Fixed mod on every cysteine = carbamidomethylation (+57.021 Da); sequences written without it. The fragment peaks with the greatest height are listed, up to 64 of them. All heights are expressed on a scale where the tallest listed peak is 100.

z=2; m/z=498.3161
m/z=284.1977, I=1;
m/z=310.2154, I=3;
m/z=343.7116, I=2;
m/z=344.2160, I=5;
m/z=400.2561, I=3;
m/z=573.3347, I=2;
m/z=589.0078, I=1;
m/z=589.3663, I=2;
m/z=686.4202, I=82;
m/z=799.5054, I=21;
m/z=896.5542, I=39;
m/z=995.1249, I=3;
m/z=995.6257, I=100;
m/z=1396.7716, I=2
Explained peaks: 589.3663 y(4); 686.4202 y(5); 343.7116 y(5)²⁺; 799.5054 y(6); 400.2561 y(6)²⁺; 896.5542 y(7); 310.2154 b(3); 995.6257 parent
Sequences that fit:
  VPIPK[hydroxyisobutyryl]VTR, 85%
  something unlisted, 15%
Formula: C46H82N12O12
Theoretical neutral mass: 994.6175 Da
Intensity explained: 95%
Bond coverage: 4 of 7
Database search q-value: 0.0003
Measured neutral mass: 994.618 Da
Stretches of unproven order: K5-R8

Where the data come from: The sample was sourced from Mus musculus. Sample conditions: material: kidney. The digest was prepared with trypsin. Spectra were acquired on timsTOF Pro. Fragment m/z values are singly charged equivalents where a charge could be assigned, and as recorded otherwise.